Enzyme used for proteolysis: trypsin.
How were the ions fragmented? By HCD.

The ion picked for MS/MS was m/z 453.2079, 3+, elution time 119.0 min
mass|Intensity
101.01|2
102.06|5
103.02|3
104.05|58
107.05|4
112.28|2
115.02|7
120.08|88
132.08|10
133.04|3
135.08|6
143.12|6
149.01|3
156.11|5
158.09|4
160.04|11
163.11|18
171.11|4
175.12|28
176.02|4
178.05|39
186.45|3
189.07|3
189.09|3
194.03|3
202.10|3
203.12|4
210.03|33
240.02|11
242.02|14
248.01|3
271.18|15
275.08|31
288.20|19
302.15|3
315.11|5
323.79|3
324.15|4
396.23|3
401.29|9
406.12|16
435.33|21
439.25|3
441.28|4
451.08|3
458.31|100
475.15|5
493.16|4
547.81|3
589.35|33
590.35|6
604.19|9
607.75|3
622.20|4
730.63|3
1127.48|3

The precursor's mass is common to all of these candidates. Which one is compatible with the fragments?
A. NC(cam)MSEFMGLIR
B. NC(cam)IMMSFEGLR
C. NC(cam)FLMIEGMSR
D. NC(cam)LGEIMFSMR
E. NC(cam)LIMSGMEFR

A, namely NC(cam)MSEFMGLIR.

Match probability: 0.99
Fragment matches: 102.06 imm E | 104.05 imm M | 120.08 imm F | 133.04 imm C(cam) | 143.12 internal-GL-28 | 158.09 y1-17 | 171.11 internal-GL | 175.12 y1 | 189.07 internal-MG | 271.18 y2-17 | 275.08 b2 | 288.20 y2 | 302.15 internal-MGL | 401.29 y3 | 406.12 b3 | 441.28 y4-17 | 458.31 y4 | 475.15 b4-18 | 493.16 b4 | 589.35 y5 | 604.19 b5-18 | 622.20 b5